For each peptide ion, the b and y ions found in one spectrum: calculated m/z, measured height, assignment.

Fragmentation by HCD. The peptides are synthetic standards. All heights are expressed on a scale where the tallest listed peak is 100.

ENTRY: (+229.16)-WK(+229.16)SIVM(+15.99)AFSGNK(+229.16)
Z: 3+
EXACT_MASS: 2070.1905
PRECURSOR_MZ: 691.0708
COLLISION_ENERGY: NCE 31
#mass | rel. int. | Annotation
317.6897 | 2 | y4++
376.2757 | 23 | y1
387.2574 | 9 | b2++
391.2239 | 5 | y5++
416.2495 | 6 | b1
430.7733 | 13 | b3++
487.3154 | 64 | b4++
490.3187 | 15 | y2
500.2602 | 3 | y7++
536.8496 | 93 | b5++
547.3401 | 52 | y3
610.3673 | 68 | b6++
634.3721 | 100 | y4
645.8859 | 73 | b7++
719.4200 | 54 | b8++
762.9361 | 31 | b9++
773.5074 | 3 | b2
781.4406 | 56 | y5
791.4468 | 7 | b10++
828.4814 | 8 | y11++
848.4683 | 8 | b11++
852.4777 | 40 | y6
860.5394 | 3 | b3
973.6235 | 11 | b4
999.5131 | 20 | y7
1072.6919 | 14 | b5
1098.5815 | 13 | y8
1219.7273 | 3 | b6
1290.7644 | 3 | b7
1298.6976 | 2 | y10
$$$$

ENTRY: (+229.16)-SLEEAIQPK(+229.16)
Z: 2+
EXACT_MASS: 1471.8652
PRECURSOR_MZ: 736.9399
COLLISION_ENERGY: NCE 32
#mass | rel. int. | Annotation
317.2022 | 17 | b1
376.2757 | 10 | y1
430.2863 | 11 | b2
473.3285 | 100 | y2
559.3289 | 19 | b3
601.3871 | 19 | y3
688.3715 | 27 | b4
714.4711 | 10 | y4
759.4086 | 43 | b5
785.5082 | 13 | y5
872.4927 | 41 | b6
914.5508 | 10 | y6
1000.5513 | 55 | b7
1043.5934 | 9 | y7
1156.6775 | 6 | y8
$$$$

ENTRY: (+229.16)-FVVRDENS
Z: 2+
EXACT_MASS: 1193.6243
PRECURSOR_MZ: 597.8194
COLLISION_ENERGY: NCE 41
#mass | rel. int. | Annotation
106.0499 | 6 | y1
220.0928 | 4 | y2
366.2419 | 8 | b4++
377.2386 | 66 | b1
423.7554 | 26 | b5++
476.3070 | 100 | b2
488.2767 | 14 | b6++
545.2982 | 5 | b7++
575.3754 | 54 | b3
620.2634 | 6 | y5
818.4003 | 28 | y7
$$$$

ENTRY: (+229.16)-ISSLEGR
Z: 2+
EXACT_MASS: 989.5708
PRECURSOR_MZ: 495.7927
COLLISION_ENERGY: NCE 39
#mass | rel. int. | Annotation
175.1190 | 42 | y1
232.1404 | 100 | y2
343.2543 | 27 | b1
361.1830 | 5 | y3
430.2863 | 16 | b2
474.2671 | 4 | y4
517.3184 | 53 | b3
561.2991 | 8 | y5
630.4024 | 41 | b4
648.3311 | 37 | y6
759.4450 | 41 | b5
816.4664 | 15 | b6
$$$$

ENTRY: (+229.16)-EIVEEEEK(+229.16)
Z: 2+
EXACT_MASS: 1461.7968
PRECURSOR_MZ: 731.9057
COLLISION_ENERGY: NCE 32
#mass | rel. int. | Annotation
359.2128 | 100 | b1
376.2757 | 61 | y1
472.2969 | 77 | b2
505.3183 | 37 | y2
571.3653 | 53 | b3
634.3609 | 35 | y3
700.4079 | 48 | b4
763.4035 | 42 | y4
829.4504 | 35 | b5
892.4461 | 50 | y5
958.4930 | 31 | b6
991.5145 | 57 | y6
1087.5356 | 27 | b7
1104.5986 | 45 | y7
$$$$

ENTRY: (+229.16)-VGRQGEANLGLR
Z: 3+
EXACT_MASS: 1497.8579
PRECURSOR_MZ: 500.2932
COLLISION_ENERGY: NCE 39
#mass | rel. int. | Annotation
173.1159 | 2 | y3++
175.1190 | 100 | y1
271.6842 | 16 | b3++
288.2030 | 8 | y2
329.2386 | 19 | b1
345.2245 | 20 | y3
386.2601 | 19 | b2
428.7455 | 18 | b6++
458.3085 | 16 | y4
464.2641 | 15 | b7++
521.2856 | 76 | b8++
542.3612 | 14 | b3
572.3515 | 21 | y5
577.8276 | 7 | b9++
585.8206 | 4 | y11++
606.3383 | 22 | b10++
643.3886 | 33 | y6
772.4312 | 7 | y7
829.4526 | 21 | y8
856.4838 | 6 | b6
927.5209 | 4 | b7
957.5112 | 13 | y9
1041.5638 | 8 | b8
1211.6694 | 3 | b10
$$$$

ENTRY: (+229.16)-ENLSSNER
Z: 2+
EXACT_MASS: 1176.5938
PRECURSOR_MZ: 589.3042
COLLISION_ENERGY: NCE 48
#mass | rel. int. | Annotation
175.1190 | 100 | y1
304.1616 | 8 | y2
359.2128 | 38 | b1
418.2045 | 6 | y3
473.2557 | 76 | b2
505.2365 | 8 | y4
586.3398 | 34 | b3
592.2686 | 12 | y5
673.3718 | 21 | b4
705.3526 | 10 | y6
760.4039 | 13 | b5
819.3955 | 17 | y7
874.4468 | 8 | b6
$$$$